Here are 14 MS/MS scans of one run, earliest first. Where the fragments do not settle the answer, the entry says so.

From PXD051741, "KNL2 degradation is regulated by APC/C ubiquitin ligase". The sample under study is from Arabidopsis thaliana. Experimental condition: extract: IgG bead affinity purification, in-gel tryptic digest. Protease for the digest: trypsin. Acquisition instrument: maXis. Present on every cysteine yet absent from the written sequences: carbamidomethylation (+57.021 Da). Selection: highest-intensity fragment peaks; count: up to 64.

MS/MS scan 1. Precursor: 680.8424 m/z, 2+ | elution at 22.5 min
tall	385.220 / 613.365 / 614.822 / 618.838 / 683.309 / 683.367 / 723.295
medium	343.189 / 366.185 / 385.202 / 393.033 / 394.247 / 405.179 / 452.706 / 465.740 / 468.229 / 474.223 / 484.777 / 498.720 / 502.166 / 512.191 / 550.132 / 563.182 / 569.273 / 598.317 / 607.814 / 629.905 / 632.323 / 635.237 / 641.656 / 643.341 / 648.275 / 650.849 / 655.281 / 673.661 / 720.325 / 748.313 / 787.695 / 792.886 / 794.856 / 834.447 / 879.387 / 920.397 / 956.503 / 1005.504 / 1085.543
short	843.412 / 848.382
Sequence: M[Oxidation]KEDDLPLQQK, probability 90%
Elemental formula: C57H97N15O21S | Theoretical neutral mass: 1359.6704 Da | Share of listed intensity explained: 22% | Bonds covered: 4 of 10 | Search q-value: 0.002 | Order not shown by the fragments: M1-K2, P7-K11
Peak annotations: y_3-H2O = 385.220; b_3 = 405.179; y_10-H2O++ = 598.317; y_5 = 613.365; b_5 = 635.237; a_6 = 720.325; b_6 = 748.313; y_8 = 956.503; y_9 = 1085.543

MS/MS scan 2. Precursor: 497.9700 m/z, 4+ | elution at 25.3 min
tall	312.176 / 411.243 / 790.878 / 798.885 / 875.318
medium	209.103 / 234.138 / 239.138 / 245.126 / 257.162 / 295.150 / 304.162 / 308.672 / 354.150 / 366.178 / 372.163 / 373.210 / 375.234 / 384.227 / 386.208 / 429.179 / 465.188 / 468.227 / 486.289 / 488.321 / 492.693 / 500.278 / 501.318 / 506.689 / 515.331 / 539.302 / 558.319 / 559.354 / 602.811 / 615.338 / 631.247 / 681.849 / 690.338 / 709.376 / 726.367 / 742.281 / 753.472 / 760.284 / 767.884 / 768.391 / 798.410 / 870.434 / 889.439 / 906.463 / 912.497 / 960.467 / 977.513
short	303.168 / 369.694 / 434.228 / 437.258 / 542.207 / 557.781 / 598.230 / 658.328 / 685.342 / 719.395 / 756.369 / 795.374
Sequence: HAYDDGTDHAYQGFVHR, probability 99%
Elemental formula: C87H117N27O28 | Theoretical neutral mass: 1987.8561 Da | Share of listed intensity explained: 37% | Bonds covered: 10 of 16 | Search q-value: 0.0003 | Order not shown by the fragments: H1-A2, D4-T7, Y11-Q12, H16-R17
Peak annotations: b_2 = 209.103; y_2-NH3 = 295.150; y_2 = 312.176; b_3-H2O = 354.150; b_3 = 372.163; y_3 = 411.243; b_9++ = 506.689; b_10++ = 542.207; y_9++ = 557.781; y_4 = 558.319; y_5 = 615.338; y_6-NH3 = 726.367; b_7-H2O = 742.281; b_7 = 760.284; b_8 = 875.318; y_7-NH3 = 889.439; y_7 = 906.463; y_8-NH3 = 960.467; y_8 = 977.513

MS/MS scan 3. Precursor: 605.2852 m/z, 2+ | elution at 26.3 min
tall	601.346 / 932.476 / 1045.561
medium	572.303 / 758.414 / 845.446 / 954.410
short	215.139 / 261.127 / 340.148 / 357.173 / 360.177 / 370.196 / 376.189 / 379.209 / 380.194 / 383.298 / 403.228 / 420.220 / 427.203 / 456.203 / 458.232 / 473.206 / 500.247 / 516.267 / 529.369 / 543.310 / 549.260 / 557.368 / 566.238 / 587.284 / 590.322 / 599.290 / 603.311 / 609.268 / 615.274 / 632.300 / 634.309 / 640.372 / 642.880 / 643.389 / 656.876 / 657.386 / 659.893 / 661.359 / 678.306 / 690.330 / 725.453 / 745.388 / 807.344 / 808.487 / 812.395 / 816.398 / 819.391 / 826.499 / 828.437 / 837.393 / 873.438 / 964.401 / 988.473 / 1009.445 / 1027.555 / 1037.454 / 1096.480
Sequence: ISGDFSSHGFR, probability 90%
Elemental formula: C53H76N16O17 | Theoretical neutral mass: 1208.5574 Da | Share of listed intensity explained: 7% | Bonds covered: 6 of 10 | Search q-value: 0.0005 | Order not shown by the fragments: G3-D4, G9-R11
Peak annotations: y_3 = 379.209; y_4 = 516.267; y_6 = 690.330; y_7-H2O = 819.391; y_7 = 837.393; y_9 = 1009.445; y_10 = 1096.480

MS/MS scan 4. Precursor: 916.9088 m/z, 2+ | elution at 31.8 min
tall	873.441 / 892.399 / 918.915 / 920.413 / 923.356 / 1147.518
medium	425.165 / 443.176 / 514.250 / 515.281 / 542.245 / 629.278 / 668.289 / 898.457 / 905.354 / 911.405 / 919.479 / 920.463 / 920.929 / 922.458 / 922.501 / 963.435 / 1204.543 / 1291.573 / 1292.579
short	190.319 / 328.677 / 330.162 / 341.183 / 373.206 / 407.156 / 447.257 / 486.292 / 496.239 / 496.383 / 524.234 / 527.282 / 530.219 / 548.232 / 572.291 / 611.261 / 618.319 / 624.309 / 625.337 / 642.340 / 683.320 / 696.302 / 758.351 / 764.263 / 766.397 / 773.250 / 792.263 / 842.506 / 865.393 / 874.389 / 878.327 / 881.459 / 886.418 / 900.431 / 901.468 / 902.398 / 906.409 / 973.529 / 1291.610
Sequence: [Gln->pyro-Glu]-QTTEVSGPSAPTSSETDR, probability 90%
Elemental formula: C73H117N21O34 | Theoretical neutral mass: 1831.8072 Da | Share of listed intensity explained: 40% | Bonds covered: 6 of 17 | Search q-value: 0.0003 | Order not shown by the fragments: Q1-E4, P8-S9, P11-R18
Peak annotations: int(TEV) = 330.162; int(VSGP) = 341.183; b_4-H2O = 425.165; b_4 = 443.176; a_5 = 514.250; b_5-H2O = 524.234; b_5 = 542.245; b_6-H2O = 611.261; b_6 = 629.278; b_7-H2O = 668.289; y_8-H2O = 874.389; y_8 = 892.399; y_9 = 963.435; y_11 = 1147.518; y_12 = 1204.543; y_13 = 1291.573; y_13 iso1 = 1292.579

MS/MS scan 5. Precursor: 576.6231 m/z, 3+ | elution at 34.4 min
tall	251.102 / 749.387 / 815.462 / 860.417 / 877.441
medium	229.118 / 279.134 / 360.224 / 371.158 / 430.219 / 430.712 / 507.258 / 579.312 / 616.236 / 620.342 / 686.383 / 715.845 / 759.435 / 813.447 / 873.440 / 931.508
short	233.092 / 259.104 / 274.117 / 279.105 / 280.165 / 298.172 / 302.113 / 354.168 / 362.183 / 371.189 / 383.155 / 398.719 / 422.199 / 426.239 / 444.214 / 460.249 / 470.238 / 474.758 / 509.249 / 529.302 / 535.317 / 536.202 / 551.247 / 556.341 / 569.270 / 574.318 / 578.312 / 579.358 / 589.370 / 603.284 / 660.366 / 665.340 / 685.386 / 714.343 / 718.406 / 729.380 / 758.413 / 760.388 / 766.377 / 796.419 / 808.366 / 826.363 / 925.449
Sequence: SPLGYEEHPEITVTR, probability 90%
Elemental formula: C76H118N20O26 | Theoretical neutral mass: 1726.8526 Da | Share of listed intensity explained: 13% | Bonds covered: 4 of 14 | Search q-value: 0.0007 | Order not shown by the fragments: S1-L3, G4-H8, I11-R15
Peak annotations: b_3-H2O = 280.165; b_3 = 298.172; y_5 = 589.370; y_12++ = 715.845; y_6 = 718.406; y_7 = 815.462

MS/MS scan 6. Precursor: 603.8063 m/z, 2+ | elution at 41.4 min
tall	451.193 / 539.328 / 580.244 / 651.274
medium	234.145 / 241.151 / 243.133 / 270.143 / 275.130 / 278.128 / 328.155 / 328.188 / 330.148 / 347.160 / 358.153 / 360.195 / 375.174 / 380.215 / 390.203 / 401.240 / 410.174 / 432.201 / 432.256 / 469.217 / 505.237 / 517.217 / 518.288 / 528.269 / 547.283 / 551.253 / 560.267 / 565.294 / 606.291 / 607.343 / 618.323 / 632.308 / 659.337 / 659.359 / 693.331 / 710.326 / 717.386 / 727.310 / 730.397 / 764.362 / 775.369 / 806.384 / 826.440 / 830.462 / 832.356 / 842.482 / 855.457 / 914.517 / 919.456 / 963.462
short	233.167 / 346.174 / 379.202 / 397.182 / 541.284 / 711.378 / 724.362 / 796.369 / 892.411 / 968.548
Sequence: SSLLM[Oxidation]VYYSK, probability 90%
Elemental formula: C55H87N11O17S | Theoretical neutral mass: 1205.6002 Da | Share of listed intensity explained: 15% | Bonds covered: 5 of 9 | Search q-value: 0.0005 | Order not shown by the fragments: S1-L3, S9-K10
Peak annotations: y_2 = 234.145; b_3-H2O = 270.143; y_3-H2O = 379.202; b_4 = 401.240; y_4 = 560.267; y_5 = 659.337; y_6 = 806.384; y_7-CH4SO = 855.457; y_7 = 919.456; y_8-CH4SO = 968.548

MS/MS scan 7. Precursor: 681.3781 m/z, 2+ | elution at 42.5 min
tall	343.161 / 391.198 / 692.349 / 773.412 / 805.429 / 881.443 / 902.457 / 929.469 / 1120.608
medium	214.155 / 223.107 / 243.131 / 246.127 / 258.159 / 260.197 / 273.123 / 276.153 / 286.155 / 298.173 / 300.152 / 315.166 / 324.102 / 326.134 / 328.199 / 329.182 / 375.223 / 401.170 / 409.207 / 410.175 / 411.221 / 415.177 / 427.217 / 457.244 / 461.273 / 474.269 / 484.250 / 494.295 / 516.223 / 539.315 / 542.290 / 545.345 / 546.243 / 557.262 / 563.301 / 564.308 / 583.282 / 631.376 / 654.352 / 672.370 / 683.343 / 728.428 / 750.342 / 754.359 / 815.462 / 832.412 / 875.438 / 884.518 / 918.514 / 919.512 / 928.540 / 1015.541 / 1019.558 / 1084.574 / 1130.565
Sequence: QITTIIESTDLK, probability 99%
Elemental formula: C59H104N14O22 | Theoretical neutral mass: 1360.7450 Da | Share of listed intensity explained: 24% | Bonds covered: 8 of 11 | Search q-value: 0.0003 | Order not shown by the fragments: Q1-I2, S8-T9, L11-K12
Peak annotations: a_2 = 214.155; y_2 = 260.197; y_3 = 375.223; b_4-NH3 = 427.217; b_5-H2O = 539.315; y_5 = 563.301; precursor-H2O++ = 672.370; y_6 = 692.349; y_7 = 805.429; y_8 = 918.514; y_9 = 1019.558; y_10 = 1120.608

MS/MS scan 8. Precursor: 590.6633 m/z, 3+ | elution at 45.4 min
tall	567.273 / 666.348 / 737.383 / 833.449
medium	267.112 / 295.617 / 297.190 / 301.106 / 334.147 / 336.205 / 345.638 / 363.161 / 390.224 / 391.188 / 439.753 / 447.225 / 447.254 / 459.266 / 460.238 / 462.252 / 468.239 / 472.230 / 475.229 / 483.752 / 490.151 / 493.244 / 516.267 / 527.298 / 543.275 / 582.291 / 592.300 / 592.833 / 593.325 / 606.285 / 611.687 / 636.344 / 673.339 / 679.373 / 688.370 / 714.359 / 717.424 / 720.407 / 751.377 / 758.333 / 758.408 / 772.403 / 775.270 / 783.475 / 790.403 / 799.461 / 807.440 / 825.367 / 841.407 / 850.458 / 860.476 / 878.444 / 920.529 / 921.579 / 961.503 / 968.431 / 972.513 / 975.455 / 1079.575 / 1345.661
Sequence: ILVVHETQLAVFDASK, probability 90%
Elemental formula: C81H132N20O24 | Theoretical neutral mass: 1768.9723 Da | Share of listed intensity explained: 30% | Bonds covered: 7 of 15 | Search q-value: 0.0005 | Order not shown by the fragments: H5-E6, T7-Q8, F12-K16
Peak annotations: int(VVH) = 336.205; y_5 = 567.273; y_6 = 666.348; y_12++ = 673.339; y_13-NH3++ = 714.359; y_7 = 737.383; y_14++ = 772.403; y_8-NH3 = 833.449; y_8 = 850.458; b_8 = 920.529; y_9-NH3 = 961.503; y_10 = 1079.575; y_12 = 1345.661

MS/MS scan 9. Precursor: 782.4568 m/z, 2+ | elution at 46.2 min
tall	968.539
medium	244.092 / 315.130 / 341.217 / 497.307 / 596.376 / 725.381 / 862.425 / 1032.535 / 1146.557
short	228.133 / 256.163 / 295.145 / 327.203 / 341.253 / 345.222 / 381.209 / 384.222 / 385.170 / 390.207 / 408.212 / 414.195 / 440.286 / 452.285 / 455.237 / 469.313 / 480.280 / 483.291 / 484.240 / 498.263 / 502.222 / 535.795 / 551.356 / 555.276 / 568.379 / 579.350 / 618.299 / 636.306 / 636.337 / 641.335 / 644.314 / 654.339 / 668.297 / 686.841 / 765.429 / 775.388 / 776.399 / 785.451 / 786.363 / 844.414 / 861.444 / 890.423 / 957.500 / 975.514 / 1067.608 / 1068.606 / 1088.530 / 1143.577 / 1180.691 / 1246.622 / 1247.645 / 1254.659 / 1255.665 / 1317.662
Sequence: GVVQLVPGTEVAVAPK, probability 90%
Elemental formula: C71H122N18O21 | Theoretical neutral mass: 1562.9032 Da | Share of listed intensity explained: 43% | Bonds covered: 4 of 15 | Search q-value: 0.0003 | Order not shown by the fragments: G1-V3, P7-K16
Peak annotations: b_3 = 256.163; int(VVQ) = 327.203; int(VQL) = 341.217; b_4 = 384.222; int(PGTE) = 385.170; int(VVQL) = 440.286; a_5 = 469.313; b_5-NH3 = 480.280; int(PGTEV) = 484.240; b_5 = 497.307; int(PGTEVA) = 555.276; a_6 = 568.379; b_6-NH3 = 579.350; b_6 = 596.376; y_10 = 968.539; y_11 = 1067.608; y_11 iso1 = 1068.606; y_12 = 1180.691

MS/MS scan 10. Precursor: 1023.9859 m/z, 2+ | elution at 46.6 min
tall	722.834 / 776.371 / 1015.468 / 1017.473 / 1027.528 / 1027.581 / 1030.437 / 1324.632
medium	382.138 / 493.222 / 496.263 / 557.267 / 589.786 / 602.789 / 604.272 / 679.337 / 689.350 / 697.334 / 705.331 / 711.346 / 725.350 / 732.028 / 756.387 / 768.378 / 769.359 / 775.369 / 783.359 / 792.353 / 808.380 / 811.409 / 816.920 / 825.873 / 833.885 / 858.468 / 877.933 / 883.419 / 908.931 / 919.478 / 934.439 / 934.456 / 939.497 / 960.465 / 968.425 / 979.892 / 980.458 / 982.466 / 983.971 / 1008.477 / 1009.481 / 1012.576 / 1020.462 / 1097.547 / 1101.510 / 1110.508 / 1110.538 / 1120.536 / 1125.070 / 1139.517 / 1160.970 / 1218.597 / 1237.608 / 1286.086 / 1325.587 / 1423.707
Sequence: MYSELVSTNITEGGPYASK, probability 90%
Elemental formula: C89H139N21O32S | Theoretical neutral mass: 2045.9616 Da | Share of listed intensity explained: 21% | Bonds covered: 6 of 18 | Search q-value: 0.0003 | Taxon: Arabidopsis thaliana | Order not shown by the fragments: M1-S3, E4-L5, T8-T11, G13-K19
Peak annotations: b_3 = 382.138; y_7 = 679.337; b_6-H2O = 705.331; b_7-H2O = 792.353; y_8 = 808.380; precursor-NH3++ = 1015.468; b_10-H2O = 1120.536; y_12 = 1237.608; y_13 = 1324.632; y_14 = 1423.707

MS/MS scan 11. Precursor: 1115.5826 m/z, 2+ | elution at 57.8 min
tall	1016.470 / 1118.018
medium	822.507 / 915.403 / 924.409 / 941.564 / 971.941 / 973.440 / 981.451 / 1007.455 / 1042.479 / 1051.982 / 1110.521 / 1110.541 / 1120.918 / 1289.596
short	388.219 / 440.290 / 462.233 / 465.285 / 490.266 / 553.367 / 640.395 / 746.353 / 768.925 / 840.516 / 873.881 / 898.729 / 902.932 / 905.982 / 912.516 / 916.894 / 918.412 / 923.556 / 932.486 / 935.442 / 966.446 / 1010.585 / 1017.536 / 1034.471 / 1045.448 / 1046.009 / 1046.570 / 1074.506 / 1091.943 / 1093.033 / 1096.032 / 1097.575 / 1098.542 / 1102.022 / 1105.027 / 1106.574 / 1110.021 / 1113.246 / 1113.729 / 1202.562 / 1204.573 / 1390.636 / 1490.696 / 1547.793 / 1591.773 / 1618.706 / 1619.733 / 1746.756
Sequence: VLQVLSSLTSPIDDSNVGTER, probability 90%
Elemental formula: C94H160N26O36 | Theoretical neutral mass: 2229.1489 Da | Share of listed intensity explained: 18% | Bonds covered: 7 of 20 | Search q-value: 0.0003 | Taxon: Arabidopsis thaliana | Order not shown by the fragments: V1-V4, S7-L8, P11-V17, G18-R21
Peak annotations: b_4 = 440.290; y_4 = 462.233; b_5 = 553.367; b_6 = 640.395; b_8-H2O = 822.507; b_8 = 840.516; b_9-H2O = 923.556; b_9 = 941.564; b_10-H2O = 1010.585; precursor-H2O++ = 1106.574; y_11 = 1202.562; y_12 = 1289.596; y_13 = 1390.636

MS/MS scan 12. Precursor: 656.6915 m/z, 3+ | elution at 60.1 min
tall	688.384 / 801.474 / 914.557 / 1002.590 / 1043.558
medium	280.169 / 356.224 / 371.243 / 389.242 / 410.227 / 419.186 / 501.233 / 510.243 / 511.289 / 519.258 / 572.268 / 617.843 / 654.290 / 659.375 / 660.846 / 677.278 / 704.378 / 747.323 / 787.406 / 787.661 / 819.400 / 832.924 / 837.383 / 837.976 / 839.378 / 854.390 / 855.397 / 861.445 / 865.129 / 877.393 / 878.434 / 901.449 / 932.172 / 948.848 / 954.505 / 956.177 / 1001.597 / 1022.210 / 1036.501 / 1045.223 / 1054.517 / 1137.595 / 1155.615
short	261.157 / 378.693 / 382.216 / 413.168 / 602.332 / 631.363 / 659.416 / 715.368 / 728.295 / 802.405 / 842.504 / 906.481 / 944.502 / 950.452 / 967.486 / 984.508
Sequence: VDDKNPNALSLLGELELK, probability 90%
Elemental formula: C86H146N22O30 | Theoretical neutral mass: 1967.0575 Da | Share of listed intensity explained: 35% | Bonds covered: 8 of 17 | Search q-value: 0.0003 | Order not shown by the fragments: V1-N5, P6-A8, E14-L15, E16-K18
Peak annotations: y_3 = 389.242; b_8-NH3++ = 419.186; b_10-NH3++ = 519.258; b_5 = 572.268; y_5 = 631.363; b_13-NH3++ = 660.846; y_6 = 688.384; y_7 = 801.474; b_8-NH3 = 837.383; b_8 = 854.390; y_8 = 914.557; b_9-NH3 = 950.452; b_9 = 967.486; y_9 = 1001.597; b_10-H2O = 1036.501; b_10 = 1054.517

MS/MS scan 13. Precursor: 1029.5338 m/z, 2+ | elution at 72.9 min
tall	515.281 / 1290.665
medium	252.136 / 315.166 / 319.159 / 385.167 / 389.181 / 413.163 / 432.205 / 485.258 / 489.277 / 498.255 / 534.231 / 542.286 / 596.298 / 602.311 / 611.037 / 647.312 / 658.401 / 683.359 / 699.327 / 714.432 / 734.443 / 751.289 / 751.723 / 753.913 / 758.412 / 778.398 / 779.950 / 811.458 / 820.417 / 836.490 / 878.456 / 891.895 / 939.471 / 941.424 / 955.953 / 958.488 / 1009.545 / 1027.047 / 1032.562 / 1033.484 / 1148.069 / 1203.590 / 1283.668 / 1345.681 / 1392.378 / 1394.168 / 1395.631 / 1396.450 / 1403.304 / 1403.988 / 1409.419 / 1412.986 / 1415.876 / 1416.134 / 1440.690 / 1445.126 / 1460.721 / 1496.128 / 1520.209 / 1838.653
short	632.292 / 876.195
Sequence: IEELLDPELLDQFAIGDK, probability 90%
Elemental formula: C93H148N20O32 | Theoretical neutral mass: 2057.0569 Da | Share of listed intensity explained: 7% | Bonds covered: 6 of 17 | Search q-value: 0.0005 | Order not shown by the fragments: I1-L4, P7-E8, L9-D11, Q12-I15, G16-K18
Peak annotations: y_3 = 319.159; b_4 = 485.258; y_7 = 778.398; b_8 = 939.471; y_12 = 1345.681; y_13 = 1460.721

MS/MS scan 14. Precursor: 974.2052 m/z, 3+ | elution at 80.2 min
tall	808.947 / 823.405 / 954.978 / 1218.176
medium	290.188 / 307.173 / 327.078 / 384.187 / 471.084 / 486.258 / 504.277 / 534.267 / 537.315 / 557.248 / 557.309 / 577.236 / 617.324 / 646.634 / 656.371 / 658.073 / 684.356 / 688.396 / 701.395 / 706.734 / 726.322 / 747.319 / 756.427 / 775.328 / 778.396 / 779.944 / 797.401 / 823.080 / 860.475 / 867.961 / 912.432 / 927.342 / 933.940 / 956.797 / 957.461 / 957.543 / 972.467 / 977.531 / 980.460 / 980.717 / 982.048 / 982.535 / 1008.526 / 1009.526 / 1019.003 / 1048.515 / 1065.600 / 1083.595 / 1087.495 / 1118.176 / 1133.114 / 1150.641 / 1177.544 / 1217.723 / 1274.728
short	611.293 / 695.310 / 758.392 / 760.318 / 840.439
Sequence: VCILGLTSLFSLPAGQLPGEVLPHVFR, probability 60%; or anything else, probability 40%
Peak annotations: b_6 = 656.371; y_15++ = 808.947; b_9 = 957.543; y_18++ = 982.535; y_21++ = 1133.114; y_10 = 1150.641; y_23++ = 1218.176; y_24++ = 1274.728